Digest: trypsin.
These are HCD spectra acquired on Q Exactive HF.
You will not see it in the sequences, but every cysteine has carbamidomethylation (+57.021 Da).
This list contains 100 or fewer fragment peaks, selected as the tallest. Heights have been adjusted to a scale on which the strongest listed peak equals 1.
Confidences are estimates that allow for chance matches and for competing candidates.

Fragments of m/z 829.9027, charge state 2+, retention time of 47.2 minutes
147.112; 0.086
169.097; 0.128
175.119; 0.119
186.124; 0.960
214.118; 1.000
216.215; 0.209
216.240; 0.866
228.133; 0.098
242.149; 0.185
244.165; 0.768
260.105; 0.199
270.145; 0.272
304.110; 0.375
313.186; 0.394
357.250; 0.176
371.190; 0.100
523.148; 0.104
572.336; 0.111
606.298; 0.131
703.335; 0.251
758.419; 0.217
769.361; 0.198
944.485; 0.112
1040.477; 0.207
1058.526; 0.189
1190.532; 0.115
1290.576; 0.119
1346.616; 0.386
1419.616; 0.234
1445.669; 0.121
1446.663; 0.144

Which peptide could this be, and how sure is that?
NVVCQNGEWSQLPK - 99%

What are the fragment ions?
147.11  y1+
186.12  a2+
214.12  b2+
242.15  int. QL
244.17  y2+
260.11  int. VC
313.19  b3+
357.25  y3+
572.34  y5+
758.42  y6+
944.49  y8+
1058.53  y9+
1346.62  y11+
1445.67  y12+
1446.66  y12+ isotope

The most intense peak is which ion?
The signal at m/z 214.118 is annotated b2+: the first 2 residues (NV), charge 1+.

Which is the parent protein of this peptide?
LOC790886 protein (LOC790886, A6QPD4), residues 315 to 328.